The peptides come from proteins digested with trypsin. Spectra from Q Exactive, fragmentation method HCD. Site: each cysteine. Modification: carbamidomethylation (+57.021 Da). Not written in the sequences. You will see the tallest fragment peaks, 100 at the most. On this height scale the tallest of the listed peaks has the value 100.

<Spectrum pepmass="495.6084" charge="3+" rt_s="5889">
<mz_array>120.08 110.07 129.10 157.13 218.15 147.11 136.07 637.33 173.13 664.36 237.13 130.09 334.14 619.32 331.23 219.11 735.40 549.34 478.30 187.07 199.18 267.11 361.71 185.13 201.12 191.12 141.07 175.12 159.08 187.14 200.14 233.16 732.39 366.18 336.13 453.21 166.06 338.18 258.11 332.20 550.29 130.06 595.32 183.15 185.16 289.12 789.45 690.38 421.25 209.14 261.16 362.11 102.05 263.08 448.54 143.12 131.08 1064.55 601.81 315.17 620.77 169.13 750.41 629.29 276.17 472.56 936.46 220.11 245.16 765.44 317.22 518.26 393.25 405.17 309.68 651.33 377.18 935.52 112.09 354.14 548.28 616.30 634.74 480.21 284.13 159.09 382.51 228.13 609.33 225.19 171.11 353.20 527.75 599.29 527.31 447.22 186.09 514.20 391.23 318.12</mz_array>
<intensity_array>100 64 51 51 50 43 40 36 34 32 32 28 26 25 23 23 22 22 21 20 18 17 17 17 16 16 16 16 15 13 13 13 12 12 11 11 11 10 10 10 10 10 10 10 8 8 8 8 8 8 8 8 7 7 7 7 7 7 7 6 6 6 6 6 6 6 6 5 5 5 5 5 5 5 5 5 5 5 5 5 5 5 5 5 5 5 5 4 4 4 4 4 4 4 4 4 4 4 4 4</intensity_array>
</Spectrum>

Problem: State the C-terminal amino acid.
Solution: Residue: lysine (K).

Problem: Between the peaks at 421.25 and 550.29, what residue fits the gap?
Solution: Delta = 129.04; match: glutamate (E) (residue mass 129.04).

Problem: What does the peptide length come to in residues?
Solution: 14 amino acid residues.

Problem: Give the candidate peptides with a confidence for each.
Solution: ALVHESIADAFLAK, probability 0.99

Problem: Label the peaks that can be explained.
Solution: 120.08 (imm. F) | 110.07 (imm. H) | 129.10 (y1-H2O+) | 157.13 (a2+) | 218.15 (y2+) | 147.11 (y1+) | 637.33 (b6+) | 664.36 (y6+) | 237.13 (int VH) | 130.09 (y1-NH3+) | 334.14 (int DAF) | 619.32 (b6-H2O+) | 331.23 (y3+) | 219.11 (int AF) | 735.40 (y7+) | 549.34 (y5+) | 478.30 (y4+) | 187.07 (int AD) | 267.11 (int HE) | 185.13 (b2+) | 201.12 (y2-NH3+) | 191.12 (int AF-CO) | 159.08 (int AD-CO) | 200.14 (y2-H2O+) | 233.16 (int FL-CO) | 366.18 (int VHE) | 336.13 (int HES-H2O) | 453.21 (int VHES) | 258.11 (int ADA) | 332.20 (int AFL) | 550.29 (b5+) | 421.25 (b4+) | 209.14 (int VH-CO) | 261.16 (int FL) | 102.05 (imm. E) | 1064.55 (y10+) | 750.41 (b7+) | 935.52 (y9+) | 354.14 (int HES) | 447.22 (int DAFL)

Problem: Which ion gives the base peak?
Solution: m/z 120.08 = imm. F; the immonium ion of phenylalanine.

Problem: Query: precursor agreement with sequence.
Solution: The calculated m/z equals 495.6084; accordingly, the error equals -0.1 ppm.

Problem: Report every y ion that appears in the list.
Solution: y1, y2, y3, y4, y5, y6, y7, y9 and y10.

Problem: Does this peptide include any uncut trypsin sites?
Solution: No.